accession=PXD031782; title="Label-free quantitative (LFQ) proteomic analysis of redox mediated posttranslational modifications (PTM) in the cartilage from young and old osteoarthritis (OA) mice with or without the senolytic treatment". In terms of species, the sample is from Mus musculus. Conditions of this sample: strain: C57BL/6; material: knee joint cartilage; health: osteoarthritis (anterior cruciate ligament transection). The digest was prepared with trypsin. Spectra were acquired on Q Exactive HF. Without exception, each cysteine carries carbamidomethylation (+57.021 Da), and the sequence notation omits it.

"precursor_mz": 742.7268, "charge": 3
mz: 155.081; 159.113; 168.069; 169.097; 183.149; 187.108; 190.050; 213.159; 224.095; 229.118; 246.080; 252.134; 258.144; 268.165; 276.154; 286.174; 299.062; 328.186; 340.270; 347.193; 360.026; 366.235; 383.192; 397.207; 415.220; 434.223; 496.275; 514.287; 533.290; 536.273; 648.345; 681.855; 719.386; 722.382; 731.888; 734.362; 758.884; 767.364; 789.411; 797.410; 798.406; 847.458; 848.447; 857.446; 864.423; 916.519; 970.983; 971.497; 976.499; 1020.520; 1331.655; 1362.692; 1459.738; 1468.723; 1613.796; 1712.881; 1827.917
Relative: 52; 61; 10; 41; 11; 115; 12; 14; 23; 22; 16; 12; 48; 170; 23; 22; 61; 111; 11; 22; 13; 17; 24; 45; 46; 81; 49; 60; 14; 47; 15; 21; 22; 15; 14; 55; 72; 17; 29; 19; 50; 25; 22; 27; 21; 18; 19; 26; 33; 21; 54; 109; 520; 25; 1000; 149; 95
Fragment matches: y2 +EK 276.15; y3 +A 347.19; y4 +S 434.22; y5 +V 533.29; y7 +SN 734.36; y8 +I 847.46; y13 1362.69; y13²⁺ 681.86; y14 +P 1459.74; y15²⁺ +G 758.88; y16 +P 1613.80; y17 +V 1712.88; y18 +D 1827.92; y19²⁺ +L 970.98; y20²⁺ +V 1020.52; b2 +VS 187.11; b3 +V 286.17; b5 +LD 514.29; y2-H2O 258.14; y8-H2O²⁺ 415.22; y16-H2O²⁺ 798.41; y17-NH3²⁺ 848.45; b2-H2O 169.10; b3-H2O 268.17; b5-H2O 496.28; a2 159.11; internal PG 155.08; internal VL 213.16; internal LD 229.12; internal PGP 252.13; internal VLD 328.19
Putative peptide: VSVLDVPGPPGPIEISNVSAEK and a sodium ion in place of a proton (+21.982 Da), position not fixed by the fragments [strong]
Protein: Titin (Ttn, A2ASS6)
Species: Mus musculus